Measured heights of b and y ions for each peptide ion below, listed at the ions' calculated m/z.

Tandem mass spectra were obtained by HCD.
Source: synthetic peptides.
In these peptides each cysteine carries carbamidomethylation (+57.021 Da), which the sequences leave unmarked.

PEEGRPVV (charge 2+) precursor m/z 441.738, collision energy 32
> peak 118.086 I=4 y1
> peak 227.103 I=21 b2
> peak 285.138 I=2 b5++
> peak 314.207 I=9 y3
> peak 333.664 I=3 b6++
> peak 356.145 I=3 b3
> peak 383.198 I=6 b7++
> peak 527.330 I=28 y5
> peak 569.268 I=3 b5
> peak 656.373 I=76 y6
> peak 765.389 I=2 b7
> peak 785.415 I=100 y7

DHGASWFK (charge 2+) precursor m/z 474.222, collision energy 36
> peak 147.113 I=44 y1
> peak 253.093 I=100 b2
> peak 294.181 I=41 y2
> peak 310.115 I=25 b3
> peak 381.152 I=20 b4
> peak 416.709 I=10 y7++
> peak 468.184 I=23 b5
> peak 480.261 I=7 y3
> peak 567.293 I=6 y4
> peak 638.330 I=4 y5
> peak 654.263 I=9 b6
> peak 695.351 I=27 y6
> peak 801.331 I=1 b7

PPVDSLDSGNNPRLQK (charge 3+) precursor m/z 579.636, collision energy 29
> peak 147.113 I=26 y1
> peak 195.113 I=6 b2
> peak 275.171 I=5 y2
> peak 294.181 I=9 b3
> peak 321.208 I=19 y5++
> peak 378.230 I=11 y6++
> peak 388.255 I=4 y3
> peak 409.208 I=23 b4
> peak 435.251 I=7 y7++
> peak 463.762 I=9 y8++
> peak 496.240 I=14 b5
> peak 507.278 I=68 y9++
> peak 544.357 I=4 y4
> peak 564.791 I=11 y10++
> peak 609.324 I=16 b6
> peak 621.333 I=6 y11++
> peak 641.409 I=70 y5
> peak 664.849 I=30 y12++
> peak 675.326 I=17 b13++
> peak 722.363 I=61 y13++
> peak 724.351 I=63 b7
> peak 731.868 I=20 b14++
> peak 755.452 I=19 y6
> peak 771.897 I=38 y14++
> peak 795.897 I=49 b15++
> peak 811.383 I=9 b8
> peak 820.424 I=100 y15++
> peak 868.405 I=17 b9
> peak 926.517 I=7 y8
> peak 982.448 I=20 b10
> peak 1013.549 I=10 y9
> peak 1096.491 I=4 b11
> peak 1128.576 I=10 y10
> peak 1241.660 I=1 y11
> peak 1328.692 I=2 y12
> peak 1443.719 I=2 y13

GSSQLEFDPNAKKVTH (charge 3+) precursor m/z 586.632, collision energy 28
> peak 145.061 I=10 b2
> peak 156.077 I=18 y1
> peak 257.124 I=7 y2
> peak 356.193 I=2 y3
> peak 360.151 I=8 b4
> peak 399.235 I=1 y7++
> peak 447.761 I=100 y8++
> peak 473.235 I=7 b5
> peak 484.288 I=3 y4
> peak 505.275 I=13 y9++
> peak 578.809 I=47 y10++
> peak 602.278 I=2 b6
> peak 612.383 I=2 y5
> peak 643.330 I=78 y11++
> peak 683.420 I=2 y6
> peak 699.872 I=77 y12++
> peak 763.902 I=7 y13++
> peak 807.418 I=8 y14++
> peak 894.516 I=8 y8
> peak 1009.543 I=2 y9
> peak 1156.611 I=1 y10